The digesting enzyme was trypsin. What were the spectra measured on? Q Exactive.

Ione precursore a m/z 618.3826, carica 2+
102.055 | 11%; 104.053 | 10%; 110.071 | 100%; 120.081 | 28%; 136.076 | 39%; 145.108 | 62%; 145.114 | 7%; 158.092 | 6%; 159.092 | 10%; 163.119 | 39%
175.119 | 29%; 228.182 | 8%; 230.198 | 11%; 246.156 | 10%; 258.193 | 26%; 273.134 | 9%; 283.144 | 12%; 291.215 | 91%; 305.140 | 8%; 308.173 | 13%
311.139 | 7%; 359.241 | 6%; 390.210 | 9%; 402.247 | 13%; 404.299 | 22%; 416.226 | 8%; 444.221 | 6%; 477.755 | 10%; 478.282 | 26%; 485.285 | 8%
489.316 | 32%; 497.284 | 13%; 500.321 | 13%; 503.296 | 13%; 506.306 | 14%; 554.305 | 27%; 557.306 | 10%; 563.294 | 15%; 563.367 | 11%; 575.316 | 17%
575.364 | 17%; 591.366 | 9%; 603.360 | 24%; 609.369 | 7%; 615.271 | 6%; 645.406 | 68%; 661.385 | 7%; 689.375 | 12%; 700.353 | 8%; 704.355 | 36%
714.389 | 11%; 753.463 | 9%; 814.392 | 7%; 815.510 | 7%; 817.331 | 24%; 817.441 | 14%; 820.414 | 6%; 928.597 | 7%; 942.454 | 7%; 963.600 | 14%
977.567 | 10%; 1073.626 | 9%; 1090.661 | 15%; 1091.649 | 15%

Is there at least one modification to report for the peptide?
Yes, it bears an iTRAQ 4-plex tag on the N-terminus and an iTRAQ 4-plex tag on K9.

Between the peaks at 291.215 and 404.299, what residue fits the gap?
The spacing of 113.084 matches leucine or isoleucine (L/I), whose residue mass is 113.084.

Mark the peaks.
291.215 is y1 +K(+144.10), 404.299 is y2 +L, 645.406 is y5 +PGS, 815.510 is y7 +GL, 928.597 is y8 +L, 308.173 is b1 +(+144.10)-Y, 478.282 is b3 +LG, 591.366 is b4 +L, 563.367 is a4, 136.076 is immonium Y, 145.108 is intact tag

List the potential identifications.
- (+144.10)-YLGLPGSLK(+144.10): confident

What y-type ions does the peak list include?
y1, y2, y5, y7 and y8.

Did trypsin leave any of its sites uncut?
None present.